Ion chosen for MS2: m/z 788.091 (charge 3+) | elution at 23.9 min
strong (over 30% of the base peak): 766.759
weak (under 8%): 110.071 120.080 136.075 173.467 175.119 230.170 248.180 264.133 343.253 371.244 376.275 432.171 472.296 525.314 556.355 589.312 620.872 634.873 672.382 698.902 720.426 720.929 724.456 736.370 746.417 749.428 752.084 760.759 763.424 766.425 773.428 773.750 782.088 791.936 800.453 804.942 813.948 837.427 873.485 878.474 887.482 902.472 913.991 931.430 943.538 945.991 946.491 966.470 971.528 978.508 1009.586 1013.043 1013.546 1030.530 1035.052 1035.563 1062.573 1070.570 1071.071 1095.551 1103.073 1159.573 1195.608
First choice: [+229.1629]-IELRPTSIEQETFPAM[+15.9949]VR (0.99)
Bond coverage: 10 of 17
From protein: Mannose-1-phosphate guanyltransferase (CTHT_0042260, G0SAH0)
Protein positions: 187-204
Organism: Chaetomium thermophilum
Order not shown by the fragments: L3-R4, P5-E9, P14-A15, M16-V17
Assignments:
175.12 y1
589.31 y5
837.43 y7
966.47 y8
945.99 y16^2
343.25 b1
472.30 b2
371.24 b4^2
634.87 b9^2
698.90 b10^2
763.42 b11^2
813.95 b12^2
887.48 b13^2
971.53 b15^2
525.31 y5-CH4SO
672.38 y6-CH4SO
773.43 y7-CH4SO
902.47 y8-CH4SO
1030.53 y9-CH4SO
1159.57 y10-CH4SO
913.99 y16-CH4SO^2
724.46 b4-NH3
1009.59 b7-NH3
804.94 b12-H2O^2
878.47 b13-H2O^2
766.76 parent-CH4SO^3
782.09 parent-H2O^3
120.08 imm. F
230.17 intact tag
946.49 y16^2 M+1

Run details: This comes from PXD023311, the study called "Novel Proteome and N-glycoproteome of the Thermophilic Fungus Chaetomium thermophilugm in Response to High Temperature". Sample source (organism): Thermochaetoides thermophila. Digest: trypsin. Note that the data were acquired on Q Exactive Plus with HCD fragmentation.